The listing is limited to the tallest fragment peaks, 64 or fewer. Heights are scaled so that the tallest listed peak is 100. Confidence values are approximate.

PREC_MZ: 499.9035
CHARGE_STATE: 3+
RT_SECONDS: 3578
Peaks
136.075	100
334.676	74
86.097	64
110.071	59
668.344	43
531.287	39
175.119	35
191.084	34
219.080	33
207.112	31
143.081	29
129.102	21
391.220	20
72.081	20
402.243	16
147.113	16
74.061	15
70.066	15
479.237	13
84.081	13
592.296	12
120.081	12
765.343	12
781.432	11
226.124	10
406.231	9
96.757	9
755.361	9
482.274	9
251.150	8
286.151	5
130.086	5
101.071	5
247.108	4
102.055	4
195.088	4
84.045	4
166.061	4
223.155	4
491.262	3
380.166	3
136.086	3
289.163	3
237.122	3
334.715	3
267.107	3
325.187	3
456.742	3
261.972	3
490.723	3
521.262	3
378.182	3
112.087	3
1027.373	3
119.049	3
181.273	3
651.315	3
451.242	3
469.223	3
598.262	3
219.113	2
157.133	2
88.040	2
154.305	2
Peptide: HGQGVYTYADTGTK (0.99)
Molecular formula: C65H96N18O23 | Monoisotopic mass: 1496.6896 Da | Precursor error: -0.6 ppm | Protein match: Radial spoke head 1 homolog (TRIADDRAFT_63914, B3RTM5) | Position in protein: 123-136 | Order not fixed by the main ion series: H1-G2, Q3-G4, Y6-T7, T11-T13
Explained peaks: {"y1": 147.113, "y1^2+": 74.061, "y4": 406.231, "y5": 521.262, "y6": 592.296, "y7": 755.361, "y7^2+": 378.182, "b2": 195.088, "b4": 380.166, "b5": 479.237, "y1-H2O": 129.102, "y1-NH3": 130.086, "a5": 451.242, "Imm-V": 72.081, "Imm-Q-NH3": 84.045, "Imm-K-NH3": 84.081, "Imm-D": 88.040, "Imm-Q": 101.071, "Imm-H": 110.071, "Imm-Y": 136.075}

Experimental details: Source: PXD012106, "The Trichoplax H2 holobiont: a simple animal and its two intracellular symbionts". Species: Trichoplax sp. H2. Experimental condition: material: whole animals. The digest was prepared with trypsin. The measurements used Q Exactive as the mass spectrometer and HCD for fragmentation.